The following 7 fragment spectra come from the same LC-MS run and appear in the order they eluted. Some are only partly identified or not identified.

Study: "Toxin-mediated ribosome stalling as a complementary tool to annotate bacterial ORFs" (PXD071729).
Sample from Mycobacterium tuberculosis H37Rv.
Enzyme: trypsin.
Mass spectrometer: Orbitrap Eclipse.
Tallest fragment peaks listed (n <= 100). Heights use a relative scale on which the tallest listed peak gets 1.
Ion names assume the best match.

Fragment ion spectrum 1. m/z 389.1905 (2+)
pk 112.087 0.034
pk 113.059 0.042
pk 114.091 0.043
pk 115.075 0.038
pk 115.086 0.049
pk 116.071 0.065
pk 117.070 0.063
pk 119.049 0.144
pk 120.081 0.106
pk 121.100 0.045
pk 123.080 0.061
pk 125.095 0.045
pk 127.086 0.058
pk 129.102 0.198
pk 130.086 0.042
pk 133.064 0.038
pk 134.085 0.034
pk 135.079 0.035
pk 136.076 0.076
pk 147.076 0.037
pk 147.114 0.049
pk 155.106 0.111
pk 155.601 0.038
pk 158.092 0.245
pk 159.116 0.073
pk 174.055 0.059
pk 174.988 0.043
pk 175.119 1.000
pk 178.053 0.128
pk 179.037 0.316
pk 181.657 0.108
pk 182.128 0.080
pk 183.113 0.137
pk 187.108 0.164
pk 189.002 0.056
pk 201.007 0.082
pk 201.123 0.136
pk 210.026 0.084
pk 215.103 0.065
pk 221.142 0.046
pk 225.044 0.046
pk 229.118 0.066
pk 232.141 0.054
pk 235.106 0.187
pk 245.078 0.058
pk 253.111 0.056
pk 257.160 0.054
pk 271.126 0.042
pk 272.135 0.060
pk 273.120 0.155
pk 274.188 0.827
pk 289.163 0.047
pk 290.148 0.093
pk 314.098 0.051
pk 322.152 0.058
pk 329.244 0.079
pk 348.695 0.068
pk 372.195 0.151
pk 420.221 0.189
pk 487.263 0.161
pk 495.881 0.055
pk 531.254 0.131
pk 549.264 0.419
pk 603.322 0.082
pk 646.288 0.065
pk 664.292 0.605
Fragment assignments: 175.119 -> y1, 232.141 -> y2, 420.221 -> y4, 549.264 -> y5, 664.292 -> y6, 229.118 -> b2, 158.092 -> y1-NH3, 531.254 -> y5-H2O, 201.123 -> a2, 112.087 -> imm R-NH3
Proposed peptide: IDESTGR
Assignment confidence: firm, 98%

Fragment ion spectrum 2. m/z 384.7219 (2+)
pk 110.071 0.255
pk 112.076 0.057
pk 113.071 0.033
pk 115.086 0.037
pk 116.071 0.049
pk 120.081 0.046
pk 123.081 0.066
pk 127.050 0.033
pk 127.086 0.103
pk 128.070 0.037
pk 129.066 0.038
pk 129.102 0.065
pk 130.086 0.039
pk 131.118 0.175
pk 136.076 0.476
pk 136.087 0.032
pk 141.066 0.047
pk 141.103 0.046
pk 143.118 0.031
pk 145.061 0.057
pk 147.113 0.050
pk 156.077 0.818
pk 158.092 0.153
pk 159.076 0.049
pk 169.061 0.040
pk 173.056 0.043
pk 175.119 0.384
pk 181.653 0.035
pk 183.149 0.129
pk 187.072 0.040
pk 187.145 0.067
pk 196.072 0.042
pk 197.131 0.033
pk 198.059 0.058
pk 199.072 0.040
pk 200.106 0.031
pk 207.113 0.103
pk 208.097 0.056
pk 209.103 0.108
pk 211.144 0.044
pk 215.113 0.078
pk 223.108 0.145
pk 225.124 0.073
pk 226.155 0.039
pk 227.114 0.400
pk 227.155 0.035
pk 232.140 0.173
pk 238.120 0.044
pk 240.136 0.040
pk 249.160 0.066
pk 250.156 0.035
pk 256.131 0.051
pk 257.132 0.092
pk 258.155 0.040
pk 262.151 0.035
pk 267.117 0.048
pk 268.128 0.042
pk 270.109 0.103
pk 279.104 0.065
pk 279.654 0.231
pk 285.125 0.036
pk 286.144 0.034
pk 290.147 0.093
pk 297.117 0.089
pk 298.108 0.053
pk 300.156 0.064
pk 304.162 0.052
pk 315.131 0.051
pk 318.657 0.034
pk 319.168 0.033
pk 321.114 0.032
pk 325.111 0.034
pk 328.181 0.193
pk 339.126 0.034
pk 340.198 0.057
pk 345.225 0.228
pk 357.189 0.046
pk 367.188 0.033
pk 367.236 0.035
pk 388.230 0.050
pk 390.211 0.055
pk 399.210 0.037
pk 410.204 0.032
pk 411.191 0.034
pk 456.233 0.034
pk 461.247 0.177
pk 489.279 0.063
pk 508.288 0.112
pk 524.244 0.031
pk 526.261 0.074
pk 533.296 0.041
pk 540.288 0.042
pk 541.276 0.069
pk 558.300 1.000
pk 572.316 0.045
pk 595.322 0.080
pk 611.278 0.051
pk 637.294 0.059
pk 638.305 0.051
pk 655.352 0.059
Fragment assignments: 175.119 -> y1, 262.151 -> y2, 390.211 -> y4, 461.247 -> y5, 558.300 -> y6, 279.654 -> y6++, 655.352 -> y7, 328.181 -> y7++, 211.144 -> b2, 158.092 -> y1-NH3, 540.288 -> y6-H2O, 541.276 -> y6-NH3, 489.279 -> b6-H2O, 183.149 -> a2, 240.136 -> internal-PAA
Proposed peptide: IPPAAGSR
Assignment confidence: fair, 70%
Alternative assignments: LPPSQAR [speculative, 30%]

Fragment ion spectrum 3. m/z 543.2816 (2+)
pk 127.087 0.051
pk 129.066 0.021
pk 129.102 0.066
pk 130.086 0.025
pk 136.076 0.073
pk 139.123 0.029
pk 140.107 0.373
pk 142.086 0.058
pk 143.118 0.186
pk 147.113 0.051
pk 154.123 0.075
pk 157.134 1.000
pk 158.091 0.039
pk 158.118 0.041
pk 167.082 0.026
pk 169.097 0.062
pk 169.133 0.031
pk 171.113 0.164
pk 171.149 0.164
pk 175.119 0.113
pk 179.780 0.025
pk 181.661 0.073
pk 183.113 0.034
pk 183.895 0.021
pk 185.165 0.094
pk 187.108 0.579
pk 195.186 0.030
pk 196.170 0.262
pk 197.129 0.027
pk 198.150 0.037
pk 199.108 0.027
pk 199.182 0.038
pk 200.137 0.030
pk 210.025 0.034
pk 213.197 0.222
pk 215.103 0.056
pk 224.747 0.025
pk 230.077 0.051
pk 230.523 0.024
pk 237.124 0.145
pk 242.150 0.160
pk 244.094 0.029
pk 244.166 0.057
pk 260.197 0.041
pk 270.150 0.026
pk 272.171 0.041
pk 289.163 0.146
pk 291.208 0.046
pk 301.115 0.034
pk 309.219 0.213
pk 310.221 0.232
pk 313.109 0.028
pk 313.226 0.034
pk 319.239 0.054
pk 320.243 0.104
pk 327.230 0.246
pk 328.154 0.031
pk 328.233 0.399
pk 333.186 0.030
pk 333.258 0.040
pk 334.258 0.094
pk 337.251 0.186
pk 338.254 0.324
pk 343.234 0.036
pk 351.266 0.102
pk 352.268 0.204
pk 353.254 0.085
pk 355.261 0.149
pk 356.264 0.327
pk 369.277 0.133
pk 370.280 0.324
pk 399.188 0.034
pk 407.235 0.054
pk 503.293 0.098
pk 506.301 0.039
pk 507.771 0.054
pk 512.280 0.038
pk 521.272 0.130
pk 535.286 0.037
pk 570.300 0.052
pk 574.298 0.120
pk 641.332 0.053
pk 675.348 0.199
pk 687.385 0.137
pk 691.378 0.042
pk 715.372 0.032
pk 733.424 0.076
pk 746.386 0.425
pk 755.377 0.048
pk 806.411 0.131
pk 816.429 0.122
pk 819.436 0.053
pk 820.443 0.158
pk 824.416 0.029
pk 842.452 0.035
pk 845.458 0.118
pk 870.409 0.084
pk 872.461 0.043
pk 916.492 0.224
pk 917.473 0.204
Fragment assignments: 175.119 -> y1, 289.163 -> y2, 574.298 -> y5, 687.385 -> y6, 816.429 -> y7, 917.473 -> y8, 507.771 -> y9++, 169.097 -> b2, 270.150 -> b3, 399.188 -> b4, 512.280 -> b5, 158.091 -> y1-NH3, 242.150 -> a3
Proposed peptide: APTELAVDNR
Assignment confidence: good, 90%
Likely also present: DVDNAYM[Oxidation]IK (2+), giving 147.113 -> y1, 215.103 -> b2, 260.197 -> y2, 407.235 -> y3, 570.300 -> y4, 641.332 -> y5, 755.377 -> y6, 870.409 -> y7

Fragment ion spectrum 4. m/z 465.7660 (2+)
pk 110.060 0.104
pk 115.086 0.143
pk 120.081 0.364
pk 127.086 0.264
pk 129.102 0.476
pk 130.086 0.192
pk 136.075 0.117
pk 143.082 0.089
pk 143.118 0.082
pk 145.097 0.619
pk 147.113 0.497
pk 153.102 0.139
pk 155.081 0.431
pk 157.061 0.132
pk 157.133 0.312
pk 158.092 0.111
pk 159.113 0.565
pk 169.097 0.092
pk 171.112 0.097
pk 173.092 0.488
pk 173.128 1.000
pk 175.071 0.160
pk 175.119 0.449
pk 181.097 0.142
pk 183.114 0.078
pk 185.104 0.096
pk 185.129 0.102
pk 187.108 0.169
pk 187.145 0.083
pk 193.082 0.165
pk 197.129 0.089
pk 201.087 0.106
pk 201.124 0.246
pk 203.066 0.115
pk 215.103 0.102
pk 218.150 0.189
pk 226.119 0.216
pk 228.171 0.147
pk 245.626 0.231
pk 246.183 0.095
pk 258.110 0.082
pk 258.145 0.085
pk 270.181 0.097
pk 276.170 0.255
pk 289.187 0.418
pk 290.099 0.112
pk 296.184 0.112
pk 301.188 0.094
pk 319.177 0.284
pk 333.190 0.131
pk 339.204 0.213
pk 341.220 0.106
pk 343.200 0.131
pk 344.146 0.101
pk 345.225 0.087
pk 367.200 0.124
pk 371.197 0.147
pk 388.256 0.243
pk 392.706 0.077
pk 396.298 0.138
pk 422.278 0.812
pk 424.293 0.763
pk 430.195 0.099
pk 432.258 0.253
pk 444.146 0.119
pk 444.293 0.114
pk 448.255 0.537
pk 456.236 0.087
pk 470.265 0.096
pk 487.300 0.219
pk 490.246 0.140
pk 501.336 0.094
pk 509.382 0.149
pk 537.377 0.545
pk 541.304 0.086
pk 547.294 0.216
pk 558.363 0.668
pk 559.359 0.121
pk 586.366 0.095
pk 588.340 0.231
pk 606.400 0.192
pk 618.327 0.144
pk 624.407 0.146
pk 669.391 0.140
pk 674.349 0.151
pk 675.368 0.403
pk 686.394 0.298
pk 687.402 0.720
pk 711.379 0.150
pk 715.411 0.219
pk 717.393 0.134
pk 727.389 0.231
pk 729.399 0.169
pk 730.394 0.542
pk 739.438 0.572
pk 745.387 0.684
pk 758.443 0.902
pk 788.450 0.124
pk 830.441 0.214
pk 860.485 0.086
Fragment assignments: 147.113 -> y1, 218.150 -> y2, 289.187 -> y3, 388.256 -> y4, 501.336 -> y5, 558.363 -> y6, 687.402 -> y7, 758.443 -> y8, 173.092 -> b2, 430.195 -> b5, 129.102 -> y1-H2O, 130.086 -> y1-NH3, 201.124 -> y2-NH3, 669.391 -> y7-H2O, 155.081 -> b2-H2O, 226.119 -> b3-H2O, 145.097 -> a2, 258.110 -> internal-AEG, 270.181 -> internal-GLV, 341.220 -> internal-GLVA
Proposed peptide: ATAEGLVAAK
Assignment confidence: firm, 99%
Likely also present: SVADDVVAR (2+), giving 175.119 -> y1, 187.108 -> b2, 258.145 -> b3, 345.225 -> y3, 444.293 -> y4, 674.349 -> y6, 745.387 -> y7

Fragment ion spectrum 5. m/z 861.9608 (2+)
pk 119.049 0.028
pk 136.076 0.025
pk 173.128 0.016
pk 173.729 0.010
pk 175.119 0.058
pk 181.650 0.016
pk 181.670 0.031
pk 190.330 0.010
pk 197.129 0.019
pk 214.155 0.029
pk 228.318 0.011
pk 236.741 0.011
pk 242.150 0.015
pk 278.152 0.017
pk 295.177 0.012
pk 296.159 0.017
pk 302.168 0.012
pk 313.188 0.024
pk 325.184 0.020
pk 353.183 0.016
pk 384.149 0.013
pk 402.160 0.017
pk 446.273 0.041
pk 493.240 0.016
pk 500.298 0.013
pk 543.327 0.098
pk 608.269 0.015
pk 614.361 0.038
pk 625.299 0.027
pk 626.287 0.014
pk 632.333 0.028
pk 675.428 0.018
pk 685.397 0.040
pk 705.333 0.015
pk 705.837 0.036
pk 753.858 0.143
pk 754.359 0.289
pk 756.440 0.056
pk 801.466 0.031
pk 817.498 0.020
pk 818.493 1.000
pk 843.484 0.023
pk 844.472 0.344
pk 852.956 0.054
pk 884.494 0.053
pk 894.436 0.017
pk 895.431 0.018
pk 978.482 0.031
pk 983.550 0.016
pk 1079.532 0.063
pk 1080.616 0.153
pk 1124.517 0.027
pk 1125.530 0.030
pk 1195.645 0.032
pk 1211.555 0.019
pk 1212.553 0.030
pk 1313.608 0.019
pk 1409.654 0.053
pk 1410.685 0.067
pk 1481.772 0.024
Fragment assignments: 175.119 -> y1, 446.273 -> y4, 543.327 -> y5, 614.361 -> y6, 685.397 -> y7, 756.440 -> y8, 884.494 -> y9, 983.550 -> y10, 1080.616 -> y11, 1195.645 -> y12, 1481.772 -> y16, 242.150 -> b2, 313.188 -> b3, 295.177 -> b3-H2O, 296.159 -> b3-NH3, 353.183 -> b4-NH3, 625.299 -> b7-H2O, 626.287 -> b7-NH3, 214.155 -> a2, 852.956 -> p-H2O++
Proposed peptide: QLAGGTDPVQAAAPGTIR
Assignment confidence: firm, 99%
Likely also present: AGSPPTSTEFDADSLAR (2+), giving 632.333 -> y6, 894.436 -> y8, 1124.517 -> y10, 1211.555 -> y11, 1409.654 -> y13

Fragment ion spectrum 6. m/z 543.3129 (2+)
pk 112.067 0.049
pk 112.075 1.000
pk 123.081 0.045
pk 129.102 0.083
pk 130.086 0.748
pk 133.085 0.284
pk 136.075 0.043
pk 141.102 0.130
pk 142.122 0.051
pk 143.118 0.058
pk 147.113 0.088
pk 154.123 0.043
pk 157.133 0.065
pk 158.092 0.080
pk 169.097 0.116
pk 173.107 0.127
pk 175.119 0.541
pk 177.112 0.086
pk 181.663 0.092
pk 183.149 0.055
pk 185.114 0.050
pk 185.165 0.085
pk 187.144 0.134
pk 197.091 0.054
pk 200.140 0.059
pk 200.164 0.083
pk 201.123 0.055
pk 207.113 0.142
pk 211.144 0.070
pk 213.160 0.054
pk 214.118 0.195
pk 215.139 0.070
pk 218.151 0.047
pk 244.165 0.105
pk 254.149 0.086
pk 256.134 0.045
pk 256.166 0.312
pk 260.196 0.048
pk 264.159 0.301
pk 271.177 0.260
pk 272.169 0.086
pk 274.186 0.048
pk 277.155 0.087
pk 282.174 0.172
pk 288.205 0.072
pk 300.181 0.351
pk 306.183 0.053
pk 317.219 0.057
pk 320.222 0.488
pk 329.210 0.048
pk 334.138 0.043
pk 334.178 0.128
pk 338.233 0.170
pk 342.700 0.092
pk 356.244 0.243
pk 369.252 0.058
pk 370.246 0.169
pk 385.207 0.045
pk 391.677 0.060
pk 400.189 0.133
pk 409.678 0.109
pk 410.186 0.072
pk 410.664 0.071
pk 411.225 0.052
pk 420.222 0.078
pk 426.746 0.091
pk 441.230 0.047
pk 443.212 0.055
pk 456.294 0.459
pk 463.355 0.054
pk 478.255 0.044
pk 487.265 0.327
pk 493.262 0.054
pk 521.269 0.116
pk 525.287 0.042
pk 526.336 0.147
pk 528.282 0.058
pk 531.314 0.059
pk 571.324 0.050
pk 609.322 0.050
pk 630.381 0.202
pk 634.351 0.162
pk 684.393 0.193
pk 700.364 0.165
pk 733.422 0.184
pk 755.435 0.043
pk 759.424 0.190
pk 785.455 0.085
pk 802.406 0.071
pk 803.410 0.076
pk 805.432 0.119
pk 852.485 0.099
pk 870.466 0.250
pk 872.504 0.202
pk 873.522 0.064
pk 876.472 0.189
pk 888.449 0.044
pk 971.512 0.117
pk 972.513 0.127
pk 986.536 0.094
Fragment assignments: 147.113 -> y1, 218.151 -> y2, 317.219 -> y3, 531.314 -> y5, 630.381 -> y6, 759.424 -> y7, 872.504 -> y8, 214.118 -> b2, 129.102 -> y1-H2O, 130.086 -> y1-NH3, 200.140 -> y2-H2O, 201.123 -> y2-NH3, 197.091 -> b2-NH3
Proposed peptide: VNLEVDVVAK
Assignment confidence: good, 90%

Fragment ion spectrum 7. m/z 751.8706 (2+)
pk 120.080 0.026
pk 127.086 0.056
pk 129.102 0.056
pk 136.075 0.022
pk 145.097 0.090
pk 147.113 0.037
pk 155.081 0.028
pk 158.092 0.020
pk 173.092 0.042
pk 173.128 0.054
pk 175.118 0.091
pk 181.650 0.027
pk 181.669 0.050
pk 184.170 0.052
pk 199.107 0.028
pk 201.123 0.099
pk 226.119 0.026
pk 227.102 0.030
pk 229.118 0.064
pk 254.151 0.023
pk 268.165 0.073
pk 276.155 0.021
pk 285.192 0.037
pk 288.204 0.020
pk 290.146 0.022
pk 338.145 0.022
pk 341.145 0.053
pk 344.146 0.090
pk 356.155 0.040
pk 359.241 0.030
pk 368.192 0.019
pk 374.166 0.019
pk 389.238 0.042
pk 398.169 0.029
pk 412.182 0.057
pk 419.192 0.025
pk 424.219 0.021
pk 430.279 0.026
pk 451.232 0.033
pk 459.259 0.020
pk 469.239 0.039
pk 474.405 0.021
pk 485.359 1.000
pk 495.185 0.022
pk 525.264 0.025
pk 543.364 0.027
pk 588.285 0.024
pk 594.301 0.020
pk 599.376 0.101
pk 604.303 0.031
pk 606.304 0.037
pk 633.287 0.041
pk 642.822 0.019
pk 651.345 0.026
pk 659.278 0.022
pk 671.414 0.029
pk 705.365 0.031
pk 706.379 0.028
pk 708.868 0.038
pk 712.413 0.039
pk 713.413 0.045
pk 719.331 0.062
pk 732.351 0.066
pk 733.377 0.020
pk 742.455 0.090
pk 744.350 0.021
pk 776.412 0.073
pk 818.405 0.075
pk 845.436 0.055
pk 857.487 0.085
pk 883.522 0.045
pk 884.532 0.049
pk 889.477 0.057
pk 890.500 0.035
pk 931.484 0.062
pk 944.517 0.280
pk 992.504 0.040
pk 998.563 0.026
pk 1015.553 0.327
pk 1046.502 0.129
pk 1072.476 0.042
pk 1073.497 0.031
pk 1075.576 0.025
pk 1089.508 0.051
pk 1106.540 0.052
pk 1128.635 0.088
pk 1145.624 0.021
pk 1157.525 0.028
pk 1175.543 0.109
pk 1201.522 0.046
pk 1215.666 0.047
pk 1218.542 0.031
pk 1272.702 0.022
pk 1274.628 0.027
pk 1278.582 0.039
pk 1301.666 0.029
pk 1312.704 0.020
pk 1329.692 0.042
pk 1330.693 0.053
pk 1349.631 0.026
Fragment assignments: 175.118 -> y1, 604.303 -> y5, 719.331 -> y6, 818.405 -> y7, 931.484 -> y8, 1046.502 -> y9, 1274.628 -> y11, 229.118 -> b2, 344.146 -> b3, 158.092 -> y1-NH3, 201.123 -> a2
Proposed peptide: DLDIDLVDAQETR
Assignment confidence: good, 90%
Likely also present: TAGGSLASDAQLAALR (2+), giving 173.092 -> b2, 288.204 -> y2, 359.241 -> y3, 374.166 -> b5, 430.279 -> y4, 543.364 -> y5, 742.455 -> y7, 857.487 -> y8, 944.517 -> y9, 1015.553 -> y10, 1128.635 -> y11, 1215.666 -> y12